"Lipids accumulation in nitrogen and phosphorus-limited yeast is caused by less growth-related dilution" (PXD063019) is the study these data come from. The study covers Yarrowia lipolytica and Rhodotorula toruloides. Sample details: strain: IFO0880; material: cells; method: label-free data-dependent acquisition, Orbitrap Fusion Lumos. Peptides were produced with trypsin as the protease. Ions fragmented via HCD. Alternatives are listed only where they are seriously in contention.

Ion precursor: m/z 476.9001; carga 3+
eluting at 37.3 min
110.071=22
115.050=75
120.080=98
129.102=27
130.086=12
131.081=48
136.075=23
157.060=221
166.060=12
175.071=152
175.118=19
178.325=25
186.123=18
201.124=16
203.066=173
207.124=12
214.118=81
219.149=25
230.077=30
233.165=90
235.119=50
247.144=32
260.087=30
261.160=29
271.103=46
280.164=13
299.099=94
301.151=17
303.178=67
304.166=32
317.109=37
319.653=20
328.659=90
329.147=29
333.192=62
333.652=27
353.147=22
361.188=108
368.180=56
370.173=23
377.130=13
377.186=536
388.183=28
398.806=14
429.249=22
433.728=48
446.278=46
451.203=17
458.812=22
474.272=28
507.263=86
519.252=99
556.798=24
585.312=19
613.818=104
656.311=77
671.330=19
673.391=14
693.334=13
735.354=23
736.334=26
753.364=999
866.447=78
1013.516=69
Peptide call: SDGGVFIPHSEQR
Assignment confidence: 99%
Not ruled out: none
Modified residues: none
Theoretical neutral mass: 1427.6793 Da
Error: -0.6 ppm
Cleavage: one end was not made by the enzyme
Stretches of unproven order: S10-E11
Identified fragments: 753.36 is y6, 377.19 is y6²⁺, 203.07 is b2, 175.07 is a2, 361.19 is int GGVF, 613.82 is y11²⁺, 519.25 is y4, 120.08 is immonium F, 299.10 is b4-H2O, 233.17 is int FI-CO, 328.66 is y5²⁺, 507.26 is y8²⁺, 214.12 is int GGV, 866.45 is y7, 656.31 is y5, 115.05 is int GG, 1013.52 is y8, 303.18 is y2, 368.18 is y6-H2O²⁺, 235.12 is int PH, 433.73 is y7²⁺, 317.11 is b4, 247.14 is int VF, 304.17 is int GVF, 260.09 is b3, 230.08 is int DGG, 329.15 is int DGGV, 261.16 is int FI, 736.33 is y6-NH3, 219.15 is int VF-CO, 556.80 is y9²⁺, 735.35 is y6-H2O, 110.07 is immonium H, 319.65 is y5-H2O²⁺, 175.12 is y1, 585.31 is y10²⁺, 671.33 is y12²⁺, 207.12 is int PH-CO